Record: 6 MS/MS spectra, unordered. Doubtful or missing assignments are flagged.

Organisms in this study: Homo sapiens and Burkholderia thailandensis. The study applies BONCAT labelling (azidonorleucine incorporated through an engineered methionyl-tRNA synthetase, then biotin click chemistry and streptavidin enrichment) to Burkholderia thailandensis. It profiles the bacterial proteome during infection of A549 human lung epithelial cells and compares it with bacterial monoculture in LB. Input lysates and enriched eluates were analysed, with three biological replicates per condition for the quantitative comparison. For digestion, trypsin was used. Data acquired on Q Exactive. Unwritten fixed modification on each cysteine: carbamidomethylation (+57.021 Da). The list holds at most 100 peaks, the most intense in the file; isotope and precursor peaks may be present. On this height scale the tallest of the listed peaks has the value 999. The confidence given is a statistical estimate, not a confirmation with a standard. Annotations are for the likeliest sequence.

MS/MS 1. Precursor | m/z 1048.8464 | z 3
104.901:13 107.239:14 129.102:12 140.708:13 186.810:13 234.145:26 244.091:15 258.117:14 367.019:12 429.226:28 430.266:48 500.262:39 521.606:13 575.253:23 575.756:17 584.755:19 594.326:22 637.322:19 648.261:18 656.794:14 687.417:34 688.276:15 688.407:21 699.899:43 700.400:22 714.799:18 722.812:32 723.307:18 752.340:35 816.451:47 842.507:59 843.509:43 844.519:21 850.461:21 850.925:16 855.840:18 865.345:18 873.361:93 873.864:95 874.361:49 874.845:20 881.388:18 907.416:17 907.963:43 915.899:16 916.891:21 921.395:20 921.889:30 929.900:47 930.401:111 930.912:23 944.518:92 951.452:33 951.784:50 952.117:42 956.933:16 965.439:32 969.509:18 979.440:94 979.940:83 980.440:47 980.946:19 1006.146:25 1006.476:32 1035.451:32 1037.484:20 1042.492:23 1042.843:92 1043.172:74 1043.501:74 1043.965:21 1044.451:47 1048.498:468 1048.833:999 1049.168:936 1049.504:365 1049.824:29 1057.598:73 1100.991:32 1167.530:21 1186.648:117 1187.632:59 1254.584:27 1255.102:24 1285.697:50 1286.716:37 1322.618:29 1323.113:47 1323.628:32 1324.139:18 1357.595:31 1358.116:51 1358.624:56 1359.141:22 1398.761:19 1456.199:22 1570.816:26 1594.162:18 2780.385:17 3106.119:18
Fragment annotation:
- y(2) +SK, 234.145
- y(4) +PV, 430.266
- y(6) +TR, 687.417
- y(7) +E, 816.451
- y(8) +Q, 944.518
- y(9) +I, 1057.598
- y(10) +E, 1186.648
- y(11) +V, 1285.697
- y(12)++ +L, 699.899
- y(14) +GD, 1570.816
- y(15)++ +E, 850.461
- y(23)++, 1322.618
- y(25)+++ +HA, 951.452
- b(3) +KYH, 429.226
- b(4) +A, 500.262
- b(5) +H, 637.322
- b(6) +D, 752.340
- b(7) +E, 881.388
- b(10) +ANT, 1167.530
- b(12)++ +YN, 722.812
- b(15)++ +EGD, 873.361
- b(16)++ +L, 929.900
- b(17)++ +V, 979.440
- b(18)++ +E, 1043.965
- y(1)-H2O, 129.102
- b(10)-H2O++, 575.253
- b(11)-H2O++, 656.794
- b(16)-NH3++, 921.395
- b(18)-NH3++, 1035.451
- p-H2O+++, 1042.492
- p-NH3+++, 1042.843
- int. NE, 244.091
- b(10)-H2O++ iso1, 575.756
- y(12)++ iso1, 700.400
- b(12)++ iso1, 723.307
- b(15)++ iso1, 873.864
- b(15)++ iso2, 874.361
- b(16)-NH3++ iso1, 921.889
- b(16)++ iso1, 930.401
- y(25)+++ iso1, 951.784
- y(25)+++ iso2, 952.117
- b(17)++ iso1, 979.940
- b(17)++ iso2, 980.440
- b(17)++ iso3, 980.946
- p-NH3+++ iso1, 1043.172
- p-NH3+++ iso2, 1043.501
- y(23)++ iso1, 1323.113
Peptide matches:
1. KYHAHDEANTYNEGDLVEIQETRPVSK selected as M+1 [almost certain, 98%]
PTMs: none
Molecular formula: C135H207N39O48

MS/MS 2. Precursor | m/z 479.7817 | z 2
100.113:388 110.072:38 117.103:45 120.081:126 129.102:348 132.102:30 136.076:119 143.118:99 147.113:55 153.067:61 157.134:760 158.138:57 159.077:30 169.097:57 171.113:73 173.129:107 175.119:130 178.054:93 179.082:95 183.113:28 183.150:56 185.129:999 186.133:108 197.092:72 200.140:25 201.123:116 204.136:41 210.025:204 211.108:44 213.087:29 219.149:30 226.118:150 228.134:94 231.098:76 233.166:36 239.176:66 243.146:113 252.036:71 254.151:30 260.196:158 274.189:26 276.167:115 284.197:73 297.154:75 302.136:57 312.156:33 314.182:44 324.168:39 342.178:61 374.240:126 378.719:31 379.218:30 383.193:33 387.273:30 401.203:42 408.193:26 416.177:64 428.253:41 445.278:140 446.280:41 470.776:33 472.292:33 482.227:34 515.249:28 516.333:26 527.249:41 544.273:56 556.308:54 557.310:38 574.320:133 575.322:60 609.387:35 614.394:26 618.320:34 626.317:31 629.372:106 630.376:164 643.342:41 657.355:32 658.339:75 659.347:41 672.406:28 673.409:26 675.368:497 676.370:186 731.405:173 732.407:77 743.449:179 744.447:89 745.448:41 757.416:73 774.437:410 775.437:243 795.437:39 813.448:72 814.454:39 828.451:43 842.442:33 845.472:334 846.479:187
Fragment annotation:
- y(1) +L, 132.102
- y(2) +K, 260.196
- y(3) +N, 374.240
- y(4) +A, 445.278
- y(5) +E, 574.320
- y(6) +T, 675.368
- y(7) +V, 774.437
- y(8) +A, 845.472
- b(2) +IA, 185.129
- b(3) +V, 284.197
- y(4)-NH3, 428.253
- y(5)-H2O, 556.308
- y(6)-H2O, 657.355
- y(6)-NH3, 658.339
- y(7)-NH3, 757.416
- y(7)-H2O++, 378.719
- y(8)-NH3, 828.451
- a(2), 157.134
- p-H2O++, 470.776
- int. AV-CO, 143.118
- int. AV, 171.113
- int. VT-CO, 173.129
- int. VT-H2O, 183.113
- int. VT, 201.123
- int. TE-H2O, 213.087
- int. TE, 231.098
- int. NK, 243.146
- int. TEA, 302.136
- int. ANK, 314.182
- int. AVTE, 401.203
- int. TEAN, 416.177
- a(2) iso1, 158.138
- b(2) iso1, 186.133
- y(7)-H2O++ iso1, 379.218
- y(4) iso1, 446.280
- y(5)-H2O iso1, 557.310
- y(5) iso1, 575.322
- y(6)-NH3 iso1, 659.347
- y(6) iso1, 676.370
- y(7) iso1, 775.437
- y(8) iso1, 846.479
Peptide matches:
1. IAVTEANKL [almost certain, 99%]
PTMs: none
Molecular formula: C42H75N11O14
Mass error: -0.7 ppm
Cleavage: one end was not made by the enzyme

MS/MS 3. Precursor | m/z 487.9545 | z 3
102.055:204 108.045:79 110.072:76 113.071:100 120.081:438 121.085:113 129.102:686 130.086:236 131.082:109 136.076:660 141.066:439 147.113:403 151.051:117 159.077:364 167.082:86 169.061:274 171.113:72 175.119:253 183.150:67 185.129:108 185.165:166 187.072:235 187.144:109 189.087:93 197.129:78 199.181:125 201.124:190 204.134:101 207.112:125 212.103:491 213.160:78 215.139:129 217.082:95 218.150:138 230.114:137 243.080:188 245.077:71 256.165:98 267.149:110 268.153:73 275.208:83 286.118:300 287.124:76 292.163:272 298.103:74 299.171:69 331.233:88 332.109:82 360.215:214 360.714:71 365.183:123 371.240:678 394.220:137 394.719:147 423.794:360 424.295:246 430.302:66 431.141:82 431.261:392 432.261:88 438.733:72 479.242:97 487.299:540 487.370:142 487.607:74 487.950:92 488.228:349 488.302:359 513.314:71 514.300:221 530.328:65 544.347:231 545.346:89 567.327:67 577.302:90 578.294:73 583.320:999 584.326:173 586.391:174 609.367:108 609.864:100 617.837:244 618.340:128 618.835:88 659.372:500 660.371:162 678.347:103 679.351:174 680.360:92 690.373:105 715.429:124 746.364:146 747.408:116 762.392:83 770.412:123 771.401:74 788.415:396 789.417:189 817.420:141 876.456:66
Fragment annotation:
- y(1) +K, 147.113
- y(2) +A, 218.150
- y(3) +I, 331.233
- y(4) +V, 430.302
- y(6) +GV, 586.391
- y(7) +E, 715.429
- b(4), 513.314
- b(6) +AY, 747.408
- b(7) +E, 876.456
- b(7)++, 438.733
- y(1)-H2O, 129.102
- y(1)-NH3, 130.086
- y(2)-NH3, 201.124
- b(5)-NH3, 567.327
- p+++, 487.950
- E immonium, 102.055
- Y immonium, 136.076
Peptide matches:
1. KRVQ(deam)AYEGVVIAK [highly likely, 85%]
2. other [less likely, 15%]
PTMs: deamidation on Q4
Molecular formula: C66H112N18O19
Mass error: +4.5 ppm

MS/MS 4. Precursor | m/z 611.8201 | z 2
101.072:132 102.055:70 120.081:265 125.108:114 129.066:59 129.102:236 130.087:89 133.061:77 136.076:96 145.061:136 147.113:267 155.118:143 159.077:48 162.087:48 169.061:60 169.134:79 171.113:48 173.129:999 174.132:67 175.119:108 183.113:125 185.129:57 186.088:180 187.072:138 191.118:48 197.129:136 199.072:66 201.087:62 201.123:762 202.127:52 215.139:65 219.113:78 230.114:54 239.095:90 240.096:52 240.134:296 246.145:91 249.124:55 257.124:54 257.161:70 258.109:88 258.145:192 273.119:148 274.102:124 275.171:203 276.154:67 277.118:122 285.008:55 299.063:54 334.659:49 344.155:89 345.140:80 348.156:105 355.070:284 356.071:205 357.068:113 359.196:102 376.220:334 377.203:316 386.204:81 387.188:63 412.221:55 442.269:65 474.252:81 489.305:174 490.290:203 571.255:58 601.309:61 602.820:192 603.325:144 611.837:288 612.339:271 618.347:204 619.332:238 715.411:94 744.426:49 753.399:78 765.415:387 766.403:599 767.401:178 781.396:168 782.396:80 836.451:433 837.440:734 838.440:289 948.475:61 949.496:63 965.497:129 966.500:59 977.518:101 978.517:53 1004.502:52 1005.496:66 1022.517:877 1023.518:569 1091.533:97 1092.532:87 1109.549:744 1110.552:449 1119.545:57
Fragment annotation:
- y(1) +K, 147.113
- y(2) +Q, 275.171
- y(3) +T, 376.220
- y(4) +I, 489.305
- y(5) +E, 618.347
- y(6) +F, 765.415
- y(7) +A, 836.451
- y(8) +Q(deam), 965.497
- y(9) +G, 1022.517
- y(10) +S, 1109.549
- b(2) +LS, 201.123
- b(3) +G, 258.145
- b(4) +Q(deam), 387.188
- b(9), 948.475
- y(1)-H2O, 129.102
- y(1)-NH3, 130.087
- y(2)-H2O, 257.161
- y(3)-NH3, 359.196
- y(9)-H2O, 1004.502
- y(9)-NH3, 1005.496
- y(10)-H2O, 1091.533
- b(2)-H2O, 183.113
- b(3)-H2O, 240.134
- a(2), 173.129
- p-H2O++, 602.820
- int. SG, 145.061
- int. GQ(deam)-CO, 159.077
- int. GQ(deam), 187.072
- int. AF-CO, 191.118
- int. IT-H2O, 197.129
- int. Q(deam)A, 201.087
- int. IT, 215.139
- int. AF, 219.113
- int. TQ, 230.114
- int. FE-CO, 249.124
- int. GQ(deam)A, 258.109
- int. SGQ(deam), 274.102
- int. FE, 277.118
- int. SGQ(deam)A, 345.140
- int. Q(deam)AF, 348.156
- Q immonium, 101.072
- E immonium, 102.055
- F immonium, 120.081
- a(2) iso1, 174.132
- b(2) iso1, 202.127
- p-H2O++ iso1, 603.325
- y(8) iso1, 966.500
- y(9) iso1, 1023.518
- y(10)-H2O iso1, 1092.532
- y(10) iso1, 1110.552
Peptide matches:
1. LSGQ(deam)AFEITQK [more likely than not, 80%]
2. LSGQAFEITQ(deam)K [less likely, 5%]
3. other [less likely, 15%]
Too few site-determining ions to place the modification firmly.

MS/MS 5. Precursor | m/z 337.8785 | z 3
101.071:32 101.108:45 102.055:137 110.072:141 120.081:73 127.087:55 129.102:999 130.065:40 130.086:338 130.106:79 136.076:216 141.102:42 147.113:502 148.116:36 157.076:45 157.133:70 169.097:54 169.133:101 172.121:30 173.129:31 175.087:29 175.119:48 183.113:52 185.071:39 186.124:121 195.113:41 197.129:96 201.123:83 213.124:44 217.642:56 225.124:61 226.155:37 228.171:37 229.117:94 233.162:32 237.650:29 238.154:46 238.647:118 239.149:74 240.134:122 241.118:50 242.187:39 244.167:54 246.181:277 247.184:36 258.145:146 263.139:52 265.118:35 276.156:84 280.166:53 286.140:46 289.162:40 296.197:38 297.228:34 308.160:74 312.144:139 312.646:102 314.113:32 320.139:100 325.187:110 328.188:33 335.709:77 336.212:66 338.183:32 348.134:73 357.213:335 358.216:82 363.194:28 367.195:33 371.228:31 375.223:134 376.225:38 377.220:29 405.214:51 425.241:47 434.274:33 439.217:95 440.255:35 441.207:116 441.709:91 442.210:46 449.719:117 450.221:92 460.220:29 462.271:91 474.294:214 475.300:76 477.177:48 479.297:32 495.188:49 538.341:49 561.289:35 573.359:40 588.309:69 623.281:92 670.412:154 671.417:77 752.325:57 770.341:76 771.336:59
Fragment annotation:
- y(1) +K, 147.113
- y(2) +V, 246.181
- y(3) +E, 375.223
- y(4) +V, 474.294
- y(4)++, 237.650
- y(5) +V, 573.359
- y(6) +P, 670.412
- y(6)++, 335.709
- b(5), 538.341
- y(1)-H2O, 129.102
- y(1)-NH3, 130.086
- y(2)-H2O, 228.171
- y(3)-H2O, 357.213
- b(3)-NH3, 325.187
- a(2), 186.124
- int. PVV, 296.197
- int. VVE, 328.188
- int. PVVE, 425.241
- K immonium, 101.108
- E immonium, 102.055
- y(1)-H2O iso1, 130.106
- y(1) iso1, 148.116
- y(2) iso1, 247.184
- y(6)++ iso1, 336.212
- y(3)-H2O iso1, 358.216
- y(3) iso1, 376.225
- y(4) iso1, 475.300
- y(6) iso1, 671.417
Peptide matches:
1. NVKPVVEVK [almost certain, 99%]
PTMs: none
Molecular formula: C46H82N12O13
Mass error: +1.2 ppm
Cleavage: one end was not made by the enzyme

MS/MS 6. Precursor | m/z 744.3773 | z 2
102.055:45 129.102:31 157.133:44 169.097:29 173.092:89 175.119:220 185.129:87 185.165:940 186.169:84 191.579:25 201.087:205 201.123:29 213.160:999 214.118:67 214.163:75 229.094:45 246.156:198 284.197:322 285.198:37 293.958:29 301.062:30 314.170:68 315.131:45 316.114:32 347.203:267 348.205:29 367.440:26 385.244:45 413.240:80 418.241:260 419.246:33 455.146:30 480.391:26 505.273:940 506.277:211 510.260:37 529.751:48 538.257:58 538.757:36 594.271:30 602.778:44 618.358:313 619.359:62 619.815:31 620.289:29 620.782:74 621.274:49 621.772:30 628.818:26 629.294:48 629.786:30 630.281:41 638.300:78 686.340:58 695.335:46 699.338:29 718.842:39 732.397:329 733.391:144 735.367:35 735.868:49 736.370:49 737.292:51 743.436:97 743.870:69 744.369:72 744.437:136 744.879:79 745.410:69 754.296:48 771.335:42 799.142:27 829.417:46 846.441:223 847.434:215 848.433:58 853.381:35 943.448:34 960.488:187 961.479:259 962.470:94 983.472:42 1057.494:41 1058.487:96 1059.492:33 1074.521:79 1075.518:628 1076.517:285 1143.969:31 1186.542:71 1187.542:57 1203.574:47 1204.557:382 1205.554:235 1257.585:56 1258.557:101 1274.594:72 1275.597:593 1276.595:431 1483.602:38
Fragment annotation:
- y(1) +R, 175.119
- y(2) +A, 246.156
- y(3) +T, 347.203
- y(4) +A, 418.241
- y(5) +S, 505.273
- y(6) +I, 618.358
- y(7) +N, 732.397
- y(8) +N, 846.441
- y(9) +N, 960.488
- y(10) +N(deam), 1075.518
- y(10)++, 538.257
- y(11) +E, 1204.557
- y(11)++, 602.778
- y(12) +A, 1275.597
- y(12)++, 638.300
- b(2) +VL, 213.160
- b(3) +A, 284.197
- b(4) +E, 413.240
- b(9), 983.472
- y(8)-NH3, 829.417
- y(10)-H2O, 1057.494
- y(10)-NH3, 1058.487
- y(10)-NH3++, 529.751
- y(11)-H2O, 1186.542
- y(11)-NH3++, 594.271
- y(12)-H2O, 1257.585
- y(12)-NH3, 1258.557
- y(12)-H2O++, 629.294
- y(12)-NH3++, 629.786
- b(5)-H2O, 510.260
- a(2), 185.165
- a(4), 385.244
- p-H2O++, 735.367
- p-NH3++, 735.868
- int. LA-CO, 157.133
- int. AT, 173.092
- int. LA, 185.129
- int. AE, 201.087
- int. IS, 201.123
- int. NN, 229.094
- int. LAE, 314.170
- int. AEN(deam), 316.114
- E immonium, 102.055
- a(2) iso1, 186.169
- b(2) iso1, 214.163
- b(3) iso1, 285.198
- y(3) iso1, 348.205
- y(4) iso1, 419.246
- y(5) iso1, 506.277
- y(10)++ iso1, 538.757
- y(6) iso1, 619.359
- p-NH3++ iso1, 736.370
- y(10)-NH3 iso1, 1059.492
- y(10) iso1, 1076.517
- y(11)-H2O iso1, 1187.542
- y(11) iso1, 1205.554
- y(12) iso1, 1276.595
Peptide matches:
1. VLAEN(deam)NNNISATAR [highly likely, 85%]
2. VLAENN(deam)NNISATAR [less likely, 10%]
Too few site-determining ions to place the modification firmly.
PTMs: deamidation on N5
Molecular formula: C60H102N20O24
Mass error: +1.7 ppm